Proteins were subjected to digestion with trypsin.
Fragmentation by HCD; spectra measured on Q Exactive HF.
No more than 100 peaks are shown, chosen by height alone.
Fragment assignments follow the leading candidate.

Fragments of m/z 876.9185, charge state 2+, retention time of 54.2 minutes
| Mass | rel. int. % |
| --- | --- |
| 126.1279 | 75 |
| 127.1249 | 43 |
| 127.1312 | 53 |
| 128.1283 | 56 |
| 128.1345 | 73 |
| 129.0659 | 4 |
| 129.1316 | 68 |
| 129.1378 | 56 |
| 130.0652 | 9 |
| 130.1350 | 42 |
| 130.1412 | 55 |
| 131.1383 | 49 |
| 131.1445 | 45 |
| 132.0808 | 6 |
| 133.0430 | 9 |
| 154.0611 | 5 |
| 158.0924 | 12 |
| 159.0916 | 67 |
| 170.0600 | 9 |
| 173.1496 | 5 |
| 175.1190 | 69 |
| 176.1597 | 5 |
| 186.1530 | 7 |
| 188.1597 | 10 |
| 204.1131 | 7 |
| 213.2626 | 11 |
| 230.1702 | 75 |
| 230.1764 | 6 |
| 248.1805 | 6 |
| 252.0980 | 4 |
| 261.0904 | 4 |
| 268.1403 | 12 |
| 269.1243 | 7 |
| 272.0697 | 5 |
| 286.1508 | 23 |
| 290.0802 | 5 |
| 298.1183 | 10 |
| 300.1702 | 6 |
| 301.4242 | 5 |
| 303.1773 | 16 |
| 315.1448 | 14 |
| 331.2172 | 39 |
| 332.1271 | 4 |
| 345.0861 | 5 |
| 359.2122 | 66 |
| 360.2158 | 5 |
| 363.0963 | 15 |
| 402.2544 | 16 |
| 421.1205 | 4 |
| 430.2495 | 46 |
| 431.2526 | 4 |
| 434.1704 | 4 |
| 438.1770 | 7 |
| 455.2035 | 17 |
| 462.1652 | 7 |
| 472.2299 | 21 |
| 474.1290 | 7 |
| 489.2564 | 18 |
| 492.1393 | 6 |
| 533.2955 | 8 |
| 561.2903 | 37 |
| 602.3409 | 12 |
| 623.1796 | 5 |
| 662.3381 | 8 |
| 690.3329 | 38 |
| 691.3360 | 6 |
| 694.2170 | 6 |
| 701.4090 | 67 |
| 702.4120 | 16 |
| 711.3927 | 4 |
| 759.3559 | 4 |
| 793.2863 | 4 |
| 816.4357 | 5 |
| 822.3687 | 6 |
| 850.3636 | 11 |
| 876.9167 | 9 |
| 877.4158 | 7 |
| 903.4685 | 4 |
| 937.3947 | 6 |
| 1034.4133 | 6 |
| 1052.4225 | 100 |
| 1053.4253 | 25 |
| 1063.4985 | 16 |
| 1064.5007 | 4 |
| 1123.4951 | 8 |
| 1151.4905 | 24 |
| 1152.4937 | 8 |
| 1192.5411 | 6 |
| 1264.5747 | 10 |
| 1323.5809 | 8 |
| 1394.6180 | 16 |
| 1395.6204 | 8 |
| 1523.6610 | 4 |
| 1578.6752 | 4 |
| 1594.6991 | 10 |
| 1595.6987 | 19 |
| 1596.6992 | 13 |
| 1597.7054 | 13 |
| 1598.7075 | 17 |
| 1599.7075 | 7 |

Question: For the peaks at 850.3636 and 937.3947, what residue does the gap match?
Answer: Taking the difference yields 87.0311, in agreement with serine (S), residue mass 87.0320.

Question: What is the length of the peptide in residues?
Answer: Residues: 12.

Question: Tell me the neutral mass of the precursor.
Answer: Computed: 1751.822 Da. Method: (m/z − 1.00728) × 2.

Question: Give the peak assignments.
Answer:
- tag reporter, 126.1279
- tag reporter, 127.1249
- tag reporter, 127.1312
- tag reporter, 128.1283
- tag reporter, 128.1345
- tag reporter, 129.1316
- tag reporter, 129.1378
- tag reporter, 130.1350
- tag reporter, 130.1412
- tag reporter, 131.1383
- tag reporter, 131.1445
- C(cam) immonium, 133.0430
- y1-NH3, 158.0924
- W immonium, 159.0916
- y1, 175.1190
- tag ion, 230.1702
- int ME, 261.0904
- int EC[+57.0215]-H2O, 272.0697
- y2-NH3, 286.1508
- int EC[+57.0215], 290.0802
- int IW, 300.1702
- y2, 303.1773
- int WQ, 315.1448
- a1, 331.2172
- int AME, 332.1271
- int C[+57.0215]SD-H2O, 345.0861
- b1, 359.2122
- b1 isotope, 360.2158
- int C[+57.0215]SD, 363.0963
- a2, 402.2544
- int MEC[+57.0215], 421.1205
- b2, 430.2495
- b2 isotope, 431.2526
- int C[+57.0215]SDV, 462.1652
- y3-NH3, 472.2299
- y3, 489.2564
- int EC[+57.0215]SD, 492.1393
- a3, 533.2955
- b3, 561.2903
- y4, 602.3409
- a4, 662.3381
- b4, 690.3329
- b4 isotope, 691.3360
- y5, 701.4090
- y5 isotope, 702.4120
- y6, 816.4357
- a5, 822.3687
- b5, 850.3636
- prec^2+, 876.9167
- prec^2+ isotope, 877.4158
- y7, 903.4685
- b6, 937.3947
- b7-H2O, 1034.4133
- b7, 1052.4225
- b7 isotope, 1053.4253
- y8, 1063.4985
- y8 isotope, 1064.5007
- a8, 1123.4951
- b8, 1151.4905
- b8 isotope, 1152.4937
- y9, 1192.5411
- b9, 1264.5747
- y10, 1323.5809
- y11, 1394.6180
- y11 isotope, 1395.6204

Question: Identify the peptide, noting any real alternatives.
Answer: [+229.1629]-EAMEC[+57.0215]SDVIWQR (99%)

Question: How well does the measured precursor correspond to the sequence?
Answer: The m/z calculates to 876.9160, so the error is +2.9 ppm.

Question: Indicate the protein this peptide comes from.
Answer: LanC-like protein 2 (Lancl2, Q9JJK2), residues 346 to 357.

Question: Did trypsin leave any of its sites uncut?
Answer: No.

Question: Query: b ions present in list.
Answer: b1, b2, b3, b4, b5, b6, b7, b8 and b9.